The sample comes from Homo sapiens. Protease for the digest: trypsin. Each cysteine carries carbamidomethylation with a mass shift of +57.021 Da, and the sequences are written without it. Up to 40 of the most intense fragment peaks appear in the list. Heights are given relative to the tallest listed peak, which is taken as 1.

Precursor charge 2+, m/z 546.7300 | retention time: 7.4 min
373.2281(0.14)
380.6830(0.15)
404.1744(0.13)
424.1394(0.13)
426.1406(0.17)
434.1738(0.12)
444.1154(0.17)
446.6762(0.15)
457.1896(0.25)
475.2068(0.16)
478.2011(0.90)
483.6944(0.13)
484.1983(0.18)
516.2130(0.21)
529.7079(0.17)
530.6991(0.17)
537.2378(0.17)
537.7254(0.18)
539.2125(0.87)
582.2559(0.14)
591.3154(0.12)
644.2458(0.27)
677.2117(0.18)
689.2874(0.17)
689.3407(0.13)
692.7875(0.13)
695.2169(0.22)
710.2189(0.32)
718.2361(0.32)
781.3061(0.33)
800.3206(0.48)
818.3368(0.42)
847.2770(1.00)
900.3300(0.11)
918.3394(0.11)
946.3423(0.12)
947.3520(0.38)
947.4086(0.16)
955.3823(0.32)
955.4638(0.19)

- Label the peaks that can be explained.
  {"b3": 404.1744, "b6++": 424.1394, "internal EAY(ph)": 444.1154, "b4-H2O": 457.1896, "b4": 475.2068, "y7++": 478.2011, "p-H2O++": 537.7254, "y5": 689.2874, "b5": 718.2361, "y6-H2O": 800.3206, "y6": 818.3368, "b6": 847.2770, "b7": 946.3423, "y7": 955.3823}

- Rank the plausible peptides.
  HHEAY(ph)EVK
Confidence: 0.99

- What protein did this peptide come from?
  Zinc finger protein 620 (ZNF620, Q6ZNG0), residues 158 to 165.

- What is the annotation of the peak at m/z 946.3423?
  That's b7 at m/z 946.3423, in other words the first 7 residues (HHEAYEV), charge 1+.

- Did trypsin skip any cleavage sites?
  None were missed.